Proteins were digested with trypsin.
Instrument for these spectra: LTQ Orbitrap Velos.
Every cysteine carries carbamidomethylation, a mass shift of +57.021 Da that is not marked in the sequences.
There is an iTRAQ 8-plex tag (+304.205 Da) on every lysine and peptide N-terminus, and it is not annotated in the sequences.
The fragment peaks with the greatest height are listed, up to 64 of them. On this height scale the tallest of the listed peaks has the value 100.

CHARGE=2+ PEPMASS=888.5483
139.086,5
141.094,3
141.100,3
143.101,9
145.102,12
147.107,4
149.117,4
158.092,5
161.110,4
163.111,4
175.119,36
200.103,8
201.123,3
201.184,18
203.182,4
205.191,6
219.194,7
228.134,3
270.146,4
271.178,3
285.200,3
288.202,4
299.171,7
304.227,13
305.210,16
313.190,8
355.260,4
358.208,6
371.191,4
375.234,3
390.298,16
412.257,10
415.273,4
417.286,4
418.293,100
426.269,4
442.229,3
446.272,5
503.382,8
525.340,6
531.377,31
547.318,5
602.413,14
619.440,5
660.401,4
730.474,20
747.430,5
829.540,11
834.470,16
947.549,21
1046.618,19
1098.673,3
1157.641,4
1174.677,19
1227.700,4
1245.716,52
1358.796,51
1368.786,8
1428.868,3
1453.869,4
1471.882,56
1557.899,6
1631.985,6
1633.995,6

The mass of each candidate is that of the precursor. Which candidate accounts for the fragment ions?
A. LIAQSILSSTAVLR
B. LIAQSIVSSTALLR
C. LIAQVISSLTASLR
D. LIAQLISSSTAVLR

LIAQVISSLTASLR (C).

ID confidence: almost certain
Fragment matches:
418.293 b1
1471.882 b12-NH3
1245.716 y12
1358.796 y13
175.119 y1
531.377 b2
947.549 y9
730.474 b4
1174.677 y11
1046.618 y10
305.210 cleaved tag
834.470 y8
390.298 a1
602.413 b3
829.540 b5
412.257 int IAQV
503.382 a2
200.103 int AQ
299.171 int AQV
358.208 y3-NH3
158.092 y1-NH3
747.430 y7
446.272 y4
547.318 y5
660.401 y6
1157.641 y11-NH3
288.202 y2
1227.700 y12-H2O
271.178 y2-NH3
228.134 int QV
201.123 int IS
375.234 y3
1098.673 b8-H2O